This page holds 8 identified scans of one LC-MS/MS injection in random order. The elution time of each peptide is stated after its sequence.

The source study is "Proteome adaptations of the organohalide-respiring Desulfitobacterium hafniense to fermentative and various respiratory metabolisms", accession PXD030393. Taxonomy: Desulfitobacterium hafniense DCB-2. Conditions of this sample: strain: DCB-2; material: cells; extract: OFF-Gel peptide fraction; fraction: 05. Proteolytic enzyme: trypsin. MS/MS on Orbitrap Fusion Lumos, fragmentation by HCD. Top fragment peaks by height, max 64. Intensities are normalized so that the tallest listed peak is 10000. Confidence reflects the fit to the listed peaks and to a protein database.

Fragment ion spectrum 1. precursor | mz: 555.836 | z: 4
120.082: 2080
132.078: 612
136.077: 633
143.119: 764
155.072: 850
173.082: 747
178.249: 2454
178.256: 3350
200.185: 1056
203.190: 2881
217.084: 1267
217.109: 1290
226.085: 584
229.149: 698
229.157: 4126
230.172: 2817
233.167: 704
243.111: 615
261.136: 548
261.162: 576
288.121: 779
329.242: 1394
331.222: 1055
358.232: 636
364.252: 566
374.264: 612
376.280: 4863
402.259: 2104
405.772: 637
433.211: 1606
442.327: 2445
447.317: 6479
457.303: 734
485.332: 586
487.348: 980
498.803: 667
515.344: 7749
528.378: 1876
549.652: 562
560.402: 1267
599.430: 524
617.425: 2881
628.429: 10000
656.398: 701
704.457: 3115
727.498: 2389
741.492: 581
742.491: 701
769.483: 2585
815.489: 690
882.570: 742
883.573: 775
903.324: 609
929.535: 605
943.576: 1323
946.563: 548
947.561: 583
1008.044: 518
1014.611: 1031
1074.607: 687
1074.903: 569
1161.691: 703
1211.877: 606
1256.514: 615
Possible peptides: {"[TMT6plex]-TALLVTDAFLNQSGLAK[TMT6plex]": "99%"}
Assigned peaks:
376.280	y1
447.317	y2
560.402	y3
617.425	y4
704.457	y5
946.563	y7
331.222	b1
402.259	b2
515.344	b3
628.429	b4
727.498	b5
943.576	b7
1014.611	b8
1161.691	b9
815.489	y6-NH3
929.535	y7-NH3
374.264	a2
487.348	a3
217.084	int(TD)
233.167	int(FL-CO)
243.111	int(NQ)
261.162	int(FL)
288.121	int(TDA)
120.082	immonium F
230.172	tag ion
947.561	y7 iso1
RT: 119.4 min

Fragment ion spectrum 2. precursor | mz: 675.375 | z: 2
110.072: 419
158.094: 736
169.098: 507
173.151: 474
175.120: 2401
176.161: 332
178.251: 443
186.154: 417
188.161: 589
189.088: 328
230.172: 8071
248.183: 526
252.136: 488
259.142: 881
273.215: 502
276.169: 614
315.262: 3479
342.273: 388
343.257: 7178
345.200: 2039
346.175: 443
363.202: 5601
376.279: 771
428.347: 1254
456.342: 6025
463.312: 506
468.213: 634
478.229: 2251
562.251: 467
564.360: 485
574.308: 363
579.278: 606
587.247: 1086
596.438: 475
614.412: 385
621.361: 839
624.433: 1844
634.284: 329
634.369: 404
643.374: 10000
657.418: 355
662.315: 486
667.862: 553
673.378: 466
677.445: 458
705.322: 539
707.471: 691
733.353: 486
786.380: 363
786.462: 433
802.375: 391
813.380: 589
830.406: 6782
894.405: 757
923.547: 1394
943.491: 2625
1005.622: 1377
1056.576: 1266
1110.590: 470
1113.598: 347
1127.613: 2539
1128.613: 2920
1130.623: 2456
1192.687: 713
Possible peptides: {"[TMT6plex]-LLPAM[Oxidation]TDSTR": "99%"}
Assigned peaks:
175.120	y1
276.169	y2
363.202	y3
478.229	y4
579.278	y5
894.405	y8
343.257	b1
456.342	b2
624.433	b4
158.094	y1-NH3
259.142	y2-NH3
346.175	y3-NH3
562.251	y5-NH3
662.315	y6-CH4SO
733.353	y7-CH4SO
830.406	y8-CH4SO
943.491	y9-CH4SO
707.471	b5-CH4SO
923.547	b7-CH4SO
1056.576	b8-H2O
315.262	a1
428.347	a2
596.438	a4
643.374	prec-CH4SO(2+)
230.172	tag ion
RT: 73.0 min

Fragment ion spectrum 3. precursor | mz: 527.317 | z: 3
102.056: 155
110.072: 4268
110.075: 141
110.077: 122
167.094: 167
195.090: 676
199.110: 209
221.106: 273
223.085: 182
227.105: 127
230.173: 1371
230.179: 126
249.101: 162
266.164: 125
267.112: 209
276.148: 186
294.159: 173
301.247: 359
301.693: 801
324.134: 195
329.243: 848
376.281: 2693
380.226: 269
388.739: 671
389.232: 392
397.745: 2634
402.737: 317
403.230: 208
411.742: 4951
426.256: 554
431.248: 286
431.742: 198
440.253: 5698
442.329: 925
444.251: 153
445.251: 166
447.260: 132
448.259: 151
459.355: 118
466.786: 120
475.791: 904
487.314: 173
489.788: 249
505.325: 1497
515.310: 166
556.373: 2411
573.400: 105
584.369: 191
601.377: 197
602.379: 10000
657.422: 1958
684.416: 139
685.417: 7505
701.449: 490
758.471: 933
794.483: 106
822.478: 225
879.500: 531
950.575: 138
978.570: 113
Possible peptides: {"[TMT6plex]-VINEHGVPEK[TMT6plex]": "99%"}
Assigned peaks:
376.281	y1
505.325	y2
602.379	y3
301.693	y3(2+)
701.449	y4
758.471	y5
329.243	b1
442.329	b2
556.373	b3
685.417	b4
822.478	b5
411.742	b5(2+)
879.500	b6
440.253	b6(2+)
978.570	b7
489.788	b7(2+)
487.314	y2-H2O
584.369	y3-H2O
684.416	y4-NH3
402.737	b5-H2O(2+)
403.230	b5-NH3(2+)
431.248	b6-H2O(2+)
431.742	b6-NH3(2+)
301.247	a1
657.422	a4
794.483	a5
950.575	a7
167.094	int(HG-CO)
195.090	int(HG)
199.110	int(PE-CO)
227.105	int(PE)
249.101	int(EH-H2O)
267.112	int(EH)
294.159	int(HGV)
324.134	int(EHG)
102.056	immonium E
110.072	immonium H
230.173	tag ion
RT: 65.7 min

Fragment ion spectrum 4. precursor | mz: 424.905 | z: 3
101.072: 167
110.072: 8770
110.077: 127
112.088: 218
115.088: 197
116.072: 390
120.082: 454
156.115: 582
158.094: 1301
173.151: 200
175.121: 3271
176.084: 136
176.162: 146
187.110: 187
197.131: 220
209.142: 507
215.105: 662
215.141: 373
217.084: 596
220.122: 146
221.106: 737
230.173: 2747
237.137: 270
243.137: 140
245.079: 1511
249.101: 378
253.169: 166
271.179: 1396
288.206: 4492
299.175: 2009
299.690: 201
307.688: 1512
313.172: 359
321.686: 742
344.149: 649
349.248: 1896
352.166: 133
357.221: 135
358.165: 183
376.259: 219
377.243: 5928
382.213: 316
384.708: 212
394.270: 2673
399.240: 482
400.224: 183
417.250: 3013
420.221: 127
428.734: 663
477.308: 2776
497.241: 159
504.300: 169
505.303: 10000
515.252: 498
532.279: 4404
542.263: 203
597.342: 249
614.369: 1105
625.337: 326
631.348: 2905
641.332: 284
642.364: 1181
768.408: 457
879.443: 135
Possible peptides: {"[TMT6plex]-FQHVDELR": "99%"}
Assigned peaks:
175.121	y1
288.206	y2
417.250	y3
532.279	y4
631.348	y5
768.408	y6
384.708	y6(2+)
377.243	b1
505.303	b2
642.364	b3
321.686	b3(2+)
428.734	b5(2+)
158.094	y1-NH3
271.179	y2-NH3
399.240	y3-H2O
400.224	y3-NH3
515.252	y4-NH3
879.443	y7-NH3
625.337	b3-NH3
313.172	b3-NH3(2+)
420.221	b5-NH3(2+)
349.248	a1
477.308	a2
614.369	a3
187.110	int(VD-CO)
209.142	int(HV-CO)
215.105	int(VD)
215.141	int(EL-CO)
217.084	int(DE-CO)
237.137	int(HV)
243.137	int(EL)
245.079	int(DE)
344.149	int(VDE)
352.166	int(HVD)
358.165	int(DEL)
101.072	immonium Q
110.072	immonium H
112.088	immonium R-NH3
120.082	immonium F
230.173	tag ion
RT: 65.1 min

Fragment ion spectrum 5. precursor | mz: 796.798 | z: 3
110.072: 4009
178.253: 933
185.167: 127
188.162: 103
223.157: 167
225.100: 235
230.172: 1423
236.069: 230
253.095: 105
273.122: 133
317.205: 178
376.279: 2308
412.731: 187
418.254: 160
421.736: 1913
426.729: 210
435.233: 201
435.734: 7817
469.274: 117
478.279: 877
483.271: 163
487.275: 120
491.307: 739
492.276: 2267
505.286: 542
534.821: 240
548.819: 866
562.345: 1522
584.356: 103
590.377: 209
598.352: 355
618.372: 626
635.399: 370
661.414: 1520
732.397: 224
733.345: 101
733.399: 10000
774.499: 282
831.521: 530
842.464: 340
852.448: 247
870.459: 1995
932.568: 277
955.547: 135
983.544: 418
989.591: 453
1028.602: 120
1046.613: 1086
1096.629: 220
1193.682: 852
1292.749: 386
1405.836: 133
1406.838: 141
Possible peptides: {"[TMT6plex]-STSLDHIIVFGGTGIVADK[TMT6plex]": "99%"}
Assigned peaks:
376.279	y1
491.307	y2
562.345	y3
661.414	y4
774.499	y5
831.521	y6
932.568	y7
989.591	y8
1046.613	y9
1193.682	y10
1292.749	y11
1405.836	y12
317.205	b1
418.254	b2
505.286	b3
618.372	b4
733.399	b5
870.459	b6
435.734	b6(2+)
983.544	b7
492.276	b7(2+)
1096.629	b8
548.819	b8(2+)
598.352	b9(2+)
1028.602	y9-H2O
487.275	b3-H2O
852.448	b6-H2O
426.729	b6-H2O(2+)
483.271	b7-H2O(2+)
590.377	a4
842.464	a6
955.547	a7
225.100	int(DH-CO)
253.095	int(DH)
273.122	int(GGTG)
110.072	immonium H
230.172	tag ion
1406.838	y12 iso1
RT: 103.9 min

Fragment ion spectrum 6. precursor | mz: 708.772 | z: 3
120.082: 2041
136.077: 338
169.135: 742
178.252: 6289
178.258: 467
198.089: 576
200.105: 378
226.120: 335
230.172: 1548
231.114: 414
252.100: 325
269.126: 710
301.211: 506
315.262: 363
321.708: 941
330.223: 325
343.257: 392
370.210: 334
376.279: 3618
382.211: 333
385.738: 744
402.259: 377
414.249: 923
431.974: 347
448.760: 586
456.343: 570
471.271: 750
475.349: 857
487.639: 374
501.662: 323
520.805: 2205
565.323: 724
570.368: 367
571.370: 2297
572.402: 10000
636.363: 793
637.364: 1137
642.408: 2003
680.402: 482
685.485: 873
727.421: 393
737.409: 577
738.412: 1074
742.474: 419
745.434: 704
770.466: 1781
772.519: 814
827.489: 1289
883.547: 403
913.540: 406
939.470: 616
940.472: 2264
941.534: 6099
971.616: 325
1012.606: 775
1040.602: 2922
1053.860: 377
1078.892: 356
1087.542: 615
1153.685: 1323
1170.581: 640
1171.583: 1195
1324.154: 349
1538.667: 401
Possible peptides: {"[TMT6plex]-ILDAQGNVLAQSIPVK[TMT6plex]": "99%"}
Assigned peaks:
376.279	y1
475.349	y2
572.402	y3
685.485	y4
772.519	y5
971.616	y7
343.257	b1
456.343	b2
571.370	b3
642.408	b4
770.466	b5
827.489	b6
941.534	b7
1040.602	b8
1153.685	b9
883.547	y6-NH3
315.262	a1
742.474	a5
913.540	a7
1012.606	a8
200.105	int(AQ)
230.172	tag ion
RT: 107.2 min

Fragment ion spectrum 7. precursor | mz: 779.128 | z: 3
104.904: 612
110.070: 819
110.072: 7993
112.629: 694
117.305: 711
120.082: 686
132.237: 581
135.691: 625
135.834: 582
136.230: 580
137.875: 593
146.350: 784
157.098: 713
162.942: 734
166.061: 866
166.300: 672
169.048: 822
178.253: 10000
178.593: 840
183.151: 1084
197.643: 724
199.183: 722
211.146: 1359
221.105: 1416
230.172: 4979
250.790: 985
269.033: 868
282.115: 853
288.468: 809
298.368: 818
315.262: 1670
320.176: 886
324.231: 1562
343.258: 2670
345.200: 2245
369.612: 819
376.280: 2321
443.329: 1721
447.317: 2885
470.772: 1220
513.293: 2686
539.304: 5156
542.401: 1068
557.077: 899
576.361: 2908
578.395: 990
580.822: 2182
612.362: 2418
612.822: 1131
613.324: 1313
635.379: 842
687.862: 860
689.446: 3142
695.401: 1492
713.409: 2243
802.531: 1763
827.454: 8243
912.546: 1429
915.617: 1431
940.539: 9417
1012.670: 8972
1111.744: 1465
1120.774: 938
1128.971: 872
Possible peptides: {"[TMT6plex]-DPAVTNLHM[Oxidation]VPLLLEAK[TMT6plex]": "99%"}
Assigned peaks:
376.280	y1
447.317	y2
576.361	y3
689.446	y4
802.531	y5
915.617	y6
1012.670	y7
1111.744	y8
345.200	b1
513.293	b3
612.362	b4
713.409	b5
827.454	b6
940.539	b7
539.304	b8(2+)
612.822	b9(2+)
695.401	b5-H2O
912.546	a7
183.151	int(PL-CO)
211.146	int(PL)
324.231	int(PLL)
110.072	immonium H
230.172	tag ion
613.324	b9(2+) iso1
RT: 102.0 min

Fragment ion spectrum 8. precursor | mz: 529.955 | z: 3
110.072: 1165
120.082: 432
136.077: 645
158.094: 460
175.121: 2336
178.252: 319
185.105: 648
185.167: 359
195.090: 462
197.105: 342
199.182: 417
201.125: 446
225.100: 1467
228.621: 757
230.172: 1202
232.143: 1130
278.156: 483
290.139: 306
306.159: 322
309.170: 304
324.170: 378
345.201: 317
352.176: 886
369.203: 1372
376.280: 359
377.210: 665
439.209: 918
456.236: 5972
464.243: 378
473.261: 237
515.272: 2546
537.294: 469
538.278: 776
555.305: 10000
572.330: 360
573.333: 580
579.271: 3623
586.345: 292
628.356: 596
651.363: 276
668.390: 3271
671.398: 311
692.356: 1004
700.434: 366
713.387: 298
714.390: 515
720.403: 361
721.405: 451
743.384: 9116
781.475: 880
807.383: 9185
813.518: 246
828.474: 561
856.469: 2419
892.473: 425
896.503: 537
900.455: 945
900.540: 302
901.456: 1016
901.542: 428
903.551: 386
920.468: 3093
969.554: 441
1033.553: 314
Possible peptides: {"[TMT6plex]-M[Oxidation]SDLDLIVSHGR": "99%"}
Assigned peaks:
175.121	y1
232.143	y2
369.203	y3
185.105	y3(2+)
456.236	y4
228.621	y4(2+)
555.305	y5
278.156	y5(2+)
668.390	y6
781.475	y7
896.503	y8
377.210	b1
464.243	b2
579.271	b3
692.356	b4
807.383	b5
920.468	b6
1033.553	b7
158.094	y1-NH3
352.176	y3-NH3
439.209	y4-NH3
537.294	y5-H2O
538.278	y5-NH3
651.363	y6-NH3
515.272	b3-CH4SO
628.356	b4-CH4SO
743.384	b5-CH4SO
856.469	b6-CH4SO
969.554	b7-CH4SO
892.473	a6
195.090	int(HG)
197.105	int(SH-CO)
225.100	int(SH)
306.159	int(VSH-H2O)
324.170	int(VSH)
110.072	immonium H
230.172	tag ion
RT: 77.6 min